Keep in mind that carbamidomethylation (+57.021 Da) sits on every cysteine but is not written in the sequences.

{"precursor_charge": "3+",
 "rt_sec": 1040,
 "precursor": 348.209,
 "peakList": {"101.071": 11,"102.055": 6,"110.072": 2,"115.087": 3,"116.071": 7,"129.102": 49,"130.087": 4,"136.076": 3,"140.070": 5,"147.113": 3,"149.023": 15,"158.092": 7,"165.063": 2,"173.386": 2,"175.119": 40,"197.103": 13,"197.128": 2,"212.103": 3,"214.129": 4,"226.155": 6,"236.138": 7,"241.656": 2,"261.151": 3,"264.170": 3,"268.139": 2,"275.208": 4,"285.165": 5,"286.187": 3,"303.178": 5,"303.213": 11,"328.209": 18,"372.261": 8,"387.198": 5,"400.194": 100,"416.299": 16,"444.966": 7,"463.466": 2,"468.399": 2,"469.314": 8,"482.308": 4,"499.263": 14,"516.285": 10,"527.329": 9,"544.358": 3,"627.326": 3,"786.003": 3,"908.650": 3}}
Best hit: GRADVQLKR [high]
Calculated mass: 1041.6043 Da
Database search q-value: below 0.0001
Neutral mass: 1041.605 Da
Order not shown by the fragments: G1-R2
Peaks accounted for: 101.071 imm Q, 158.092 y1-NH3, 175.119 y1, 197.103 b2-NH3, 214.129 b2, 264.170 y4-NH3^2, 268.139 b3-NH3, 285.165 b3, 286.187 y2-NH3, 303.213 y2, 400.194 b4, 416.299 y3, 469.314 int VQLK, 499.263 b5, 527.329 y4-NH3, 544.358 y4, 627.326 b6

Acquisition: Recorded for this sample: material: cell pellet. Enzyme used for proteolysis: trypsin. Acquisition instrument: Q Exactive.